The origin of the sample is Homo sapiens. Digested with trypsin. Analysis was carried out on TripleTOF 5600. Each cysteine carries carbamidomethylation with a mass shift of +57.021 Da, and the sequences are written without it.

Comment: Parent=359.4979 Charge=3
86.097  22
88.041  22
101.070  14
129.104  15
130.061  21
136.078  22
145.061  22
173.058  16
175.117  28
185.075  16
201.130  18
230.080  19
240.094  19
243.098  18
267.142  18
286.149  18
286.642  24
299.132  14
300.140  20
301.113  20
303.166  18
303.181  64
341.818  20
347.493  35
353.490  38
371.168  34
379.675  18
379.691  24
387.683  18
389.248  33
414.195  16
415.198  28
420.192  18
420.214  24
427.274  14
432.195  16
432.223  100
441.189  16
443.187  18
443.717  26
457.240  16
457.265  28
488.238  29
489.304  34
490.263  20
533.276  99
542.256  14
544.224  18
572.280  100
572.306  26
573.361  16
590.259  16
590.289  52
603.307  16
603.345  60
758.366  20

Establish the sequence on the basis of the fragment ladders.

Precursor m/z 359.4979 at 3+ works out to 1075.472 Da neutral mass.

Series: y; read from: C-terminus; start: water plus a proton (19.018):
y1 175.117: +156.099 = R
y2 303.181: +128.064 = Q
y3 432.223: +129.042 = E
y4 533.276: +101.053 = T
y5 590.289: +57.013 = G
Whole peptide (MH+) minus the last y ion: 486.19 = an open gap

The b series goes from the N-terminus, and its starting value is a proton (1.007):
b2 173.058: +172.051 = maybe D + G; order not shown
b3 230.080: +57.022 = G
b4 301.113: +71.033 = A
b6 544.224: +243.111 = maybe D + K, or G + W; order not shown

From b 301.113, y 590.289 and the neutral mass: 186.08 = W

That gives {172.051}GAWGTEQR; these steps do not settle the rest.

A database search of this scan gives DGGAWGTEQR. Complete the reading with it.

DG accounts for the 172.051 gap (calc. 172.048).
The peptide's calculated mass is 1075.468 Da.

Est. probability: 0.99
Explained peaks: a1 88.041, a2 145.061, b2 173.058, y1 175.117, b3 230.080, y4^2 267.142, y2-NH3 286.149, y5-H2O^2 286.642, b4 301.113, y2 303.181, parent-H2O^3 353.490, y6-H2O^2 379.691, y3-NH3 415.198, y3 432.223, y8-H2O^2 443.717, y4 533.276, b6 544.224, y5-H2O 572.280, y5 590.289, y6-H2O 758.366